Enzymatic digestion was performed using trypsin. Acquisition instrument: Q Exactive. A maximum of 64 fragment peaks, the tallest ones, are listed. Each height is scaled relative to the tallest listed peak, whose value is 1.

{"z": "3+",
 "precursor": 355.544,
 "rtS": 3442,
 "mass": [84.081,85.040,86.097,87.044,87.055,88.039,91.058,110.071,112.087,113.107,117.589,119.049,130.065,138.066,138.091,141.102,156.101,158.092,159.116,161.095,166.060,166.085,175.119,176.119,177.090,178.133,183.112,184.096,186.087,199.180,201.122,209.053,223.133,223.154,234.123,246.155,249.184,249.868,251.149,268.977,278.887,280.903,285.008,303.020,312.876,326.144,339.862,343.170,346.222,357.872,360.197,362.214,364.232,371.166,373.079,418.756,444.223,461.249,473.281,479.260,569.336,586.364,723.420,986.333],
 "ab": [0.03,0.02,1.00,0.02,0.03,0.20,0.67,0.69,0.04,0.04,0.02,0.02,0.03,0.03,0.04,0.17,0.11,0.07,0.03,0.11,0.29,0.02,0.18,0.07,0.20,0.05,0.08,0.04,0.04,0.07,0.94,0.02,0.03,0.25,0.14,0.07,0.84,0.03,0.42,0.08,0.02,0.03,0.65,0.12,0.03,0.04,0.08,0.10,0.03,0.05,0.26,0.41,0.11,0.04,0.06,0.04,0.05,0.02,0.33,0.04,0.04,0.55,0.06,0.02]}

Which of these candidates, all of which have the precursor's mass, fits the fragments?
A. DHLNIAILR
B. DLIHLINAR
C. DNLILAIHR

The answer is B.

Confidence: 0.99
Explained peaks: 86.10 [imm. L/I]; 201.12 [a2+]; 110.07 [imm. H]; 586.36 [y5+]; 251.15 [IH internal]; 362.21 [y6++]; 473.28 [y4+]; 360.20 [y3+]; 223.15 [IH-CO internal]; 88.04 [a1+]; 175.12 [y1+]; 364.23 [LIH internal]; 343.17 [y3-NH3+]; 246.16 [y2+]; 158.09 [y1-NH3+]; 723.42 [y6+]; 186.09 [NA internal]; 569.34 [y5-NH3+]; 112.09 [imm. R-NH3]; 479.26 [b4+]; 418.76 [y7++]; 87.06 [imm. N]; 461.25 [b4-H2O+]